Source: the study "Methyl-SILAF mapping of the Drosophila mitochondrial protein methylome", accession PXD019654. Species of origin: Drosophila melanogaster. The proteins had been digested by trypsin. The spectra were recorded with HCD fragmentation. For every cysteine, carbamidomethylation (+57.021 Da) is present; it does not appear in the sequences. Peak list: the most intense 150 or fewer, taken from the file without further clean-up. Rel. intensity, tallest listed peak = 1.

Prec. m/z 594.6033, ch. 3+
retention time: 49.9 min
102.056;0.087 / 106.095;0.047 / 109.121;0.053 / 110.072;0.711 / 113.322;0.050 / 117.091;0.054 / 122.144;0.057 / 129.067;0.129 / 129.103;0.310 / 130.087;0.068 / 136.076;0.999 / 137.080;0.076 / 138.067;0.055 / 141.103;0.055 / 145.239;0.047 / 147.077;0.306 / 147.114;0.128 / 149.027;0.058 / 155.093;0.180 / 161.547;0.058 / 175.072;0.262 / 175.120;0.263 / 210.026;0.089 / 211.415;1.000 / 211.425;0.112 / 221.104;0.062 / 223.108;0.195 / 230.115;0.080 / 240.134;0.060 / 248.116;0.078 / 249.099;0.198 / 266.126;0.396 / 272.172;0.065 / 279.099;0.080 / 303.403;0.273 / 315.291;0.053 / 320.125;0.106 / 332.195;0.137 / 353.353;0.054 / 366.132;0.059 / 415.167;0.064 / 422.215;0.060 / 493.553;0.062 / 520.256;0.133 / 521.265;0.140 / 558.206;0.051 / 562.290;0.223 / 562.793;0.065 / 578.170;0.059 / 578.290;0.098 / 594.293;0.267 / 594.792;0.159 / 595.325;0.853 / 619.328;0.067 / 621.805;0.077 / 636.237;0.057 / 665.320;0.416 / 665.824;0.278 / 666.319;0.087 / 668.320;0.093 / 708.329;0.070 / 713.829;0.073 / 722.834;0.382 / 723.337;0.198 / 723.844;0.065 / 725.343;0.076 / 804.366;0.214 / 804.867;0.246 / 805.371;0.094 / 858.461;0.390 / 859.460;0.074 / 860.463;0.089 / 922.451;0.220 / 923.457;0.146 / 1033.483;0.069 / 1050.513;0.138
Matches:
  SSYDSSNPHSYRPER 0.99
Cleavages seen: 7 of 14
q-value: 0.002
From protein: Protein anoxia up-regulated (fau, C0HK95)
Residues: 58-72
Fragment ions:
- 102.056: imm. E
- 110.072: imm. H
- 136.076: imm. Y
- 137.080: imm. Y 13C
- 147.077: a2
- 175.072: b2
- 175.120: y1
- 320.125: b3-H2O
- 366.132: internal-SYD
- 521.265: y8 2+
- 578.290: y9 2+
- 621.805: y10 2+
- 665.320: y11 2+
- 665.824: y11 2+ 13C
- 666.319: y11 2+ 13C2
- 713.829: y12-H2O 2+
- 722.834: y12 2+
- 723.337: y12 2+ 13C
- 723.844: y12 2+ 13C2
- 804.366: y13 2+
- 804.867: y13 2+ 13C
- 805.371: y13 2+ 13C2